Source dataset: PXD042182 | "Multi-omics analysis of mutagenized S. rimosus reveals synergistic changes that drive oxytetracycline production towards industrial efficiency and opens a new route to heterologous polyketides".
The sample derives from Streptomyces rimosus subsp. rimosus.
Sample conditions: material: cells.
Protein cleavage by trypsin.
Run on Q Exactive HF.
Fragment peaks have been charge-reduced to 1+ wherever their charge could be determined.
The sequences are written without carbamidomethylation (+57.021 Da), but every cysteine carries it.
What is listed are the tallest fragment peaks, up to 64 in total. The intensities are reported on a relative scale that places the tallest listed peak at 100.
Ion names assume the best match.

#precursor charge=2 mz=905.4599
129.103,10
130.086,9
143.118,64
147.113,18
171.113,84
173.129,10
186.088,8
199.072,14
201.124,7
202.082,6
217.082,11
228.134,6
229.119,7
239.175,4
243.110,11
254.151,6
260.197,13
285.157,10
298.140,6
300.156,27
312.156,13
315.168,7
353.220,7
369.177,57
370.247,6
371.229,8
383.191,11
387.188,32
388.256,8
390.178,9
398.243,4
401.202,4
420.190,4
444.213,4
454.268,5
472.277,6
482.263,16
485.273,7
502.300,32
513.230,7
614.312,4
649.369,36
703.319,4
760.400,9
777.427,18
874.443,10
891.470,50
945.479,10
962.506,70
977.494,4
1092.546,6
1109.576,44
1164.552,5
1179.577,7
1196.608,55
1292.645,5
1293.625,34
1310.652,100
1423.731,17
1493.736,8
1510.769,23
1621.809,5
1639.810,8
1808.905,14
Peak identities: 147.113 y1 +K | 260.197 y2 +I | 388.256 y3 +Q | 502.300 y4 +N | 649.369 y5 +F | 777.427 y6 +Q | 891.470 y7 +N | 962.506 y8 +A | 1109.576 y9 +F | 1196.608 y10 +S | 1310.652 y11 +N | 1423.731 y12 +I | 1510.769 y13 +S | 1639.810 y14 +E | 171.113 b2 +AV | 300.156 b3 +E | 387.188 b4 +S | 614.312 b6 +IN | 129.103 y1-H2O | 130.086 y1-NH3 | 370.247 y3-H2O | 371.229 y3-NH3 | 485.273 y4-NH3 | 760.400 y6-NH3 | 874.443 y7-NH3 | 945.479 y8-NH3 | 1092.546 y9-NH3 | 1179.577 y10-NH3 | 1292.645 y11-H2O | 1293.625 y11-NH3 | 1493.736 y13-NH3 | 1621.809 y14-H2O | 369.177 b4-H2O | 482.263 b5-H2O | 143.118 a2 | 173.129 internal-SI-CO | 186.088 internal-AN | 199.072 internal-ES-H2O | 201.124 internal-SI | 202.082 internal-NS | 217.082 internal-ES | 228.134 internal-IN | 229.119 internal-VE | 243.110 internal-NQ | 315.168 internal-SIN | 390.178 internal-NQF | 420.190 internal-NSFA | 444.213 internal-ESIN
Candidate sequences: {"AVESINSFANQFNQIK": "firm"}
PTMs: none
Error: -0.3 ppm
Share of listed intensity explained: 90%
Protein's organism: Streptomyces rimosus
Measured neutral mass: 1808.905 Da